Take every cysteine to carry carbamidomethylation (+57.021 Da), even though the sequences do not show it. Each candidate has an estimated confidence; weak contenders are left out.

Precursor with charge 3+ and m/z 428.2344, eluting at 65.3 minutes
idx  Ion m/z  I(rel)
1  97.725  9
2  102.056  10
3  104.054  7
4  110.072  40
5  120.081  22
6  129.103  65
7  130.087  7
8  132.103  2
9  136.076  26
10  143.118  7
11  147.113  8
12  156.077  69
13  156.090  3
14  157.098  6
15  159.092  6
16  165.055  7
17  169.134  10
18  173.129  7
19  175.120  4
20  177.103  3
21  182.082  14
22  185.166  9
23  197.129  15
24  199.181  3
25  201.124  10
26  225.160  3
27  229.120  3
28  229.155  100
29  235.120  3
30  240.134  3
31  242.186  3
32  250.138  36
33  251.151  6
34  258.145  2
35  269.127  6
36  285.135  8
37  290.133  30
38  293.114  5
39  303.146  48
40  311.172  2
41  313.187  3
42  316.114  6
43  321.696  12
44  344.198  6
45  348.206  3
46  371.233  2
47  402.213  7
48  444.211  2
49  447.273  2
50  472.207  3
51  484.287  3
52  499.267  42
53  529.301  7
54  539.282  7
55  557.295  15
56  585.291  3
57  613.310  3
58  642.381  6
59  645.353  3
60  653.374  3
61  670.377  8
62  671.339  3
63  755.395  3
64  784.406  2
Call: LKEEGLNPVFH
How sure: near certain, 99%
Next best: nothing close
Elemental formula: C59H91N15O17
Calculated monoisotopic mass: 1281.6717 Da
Precursor mass error: +7.5 ppm
Explained intensity: 45%
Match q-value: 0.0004
Source protein: carbonyl reductase (NADPH) (NEMVEDRAFT_v1g238099, A7RGK5)
Position in protein: 51-61
Taxon: Nematostella vectensis
Measured neutral mass: 1281.681 Da
Termini: one end was not made by the enzyme
Peaks accounted for: 102.056 imm(E); 110.072 imm(H); 120.081 imm(F); 156.077 y1; 225.160 b2-NH3; 242.186 b2; 250.138 y4++; 285.135 y2-H2O; 303.146 y2; 311.172 int NPV; 316.114 int EEG; 344.198 int PVF; 371.233 b3; 402.213 y3; 444.211 int KEEG; 499.267 y4; 529.301 a5; 539.282 b5-H2O; 557.295 b5; 613.310 y5; 642.381 a6; 670.377 b6

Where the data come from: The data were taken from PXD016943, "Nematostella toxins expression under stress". Derived from Nematostella vectensis. Cleavage enzyme: trypsin. The spectra come from Q Exactive, and fragmentation was by HCD.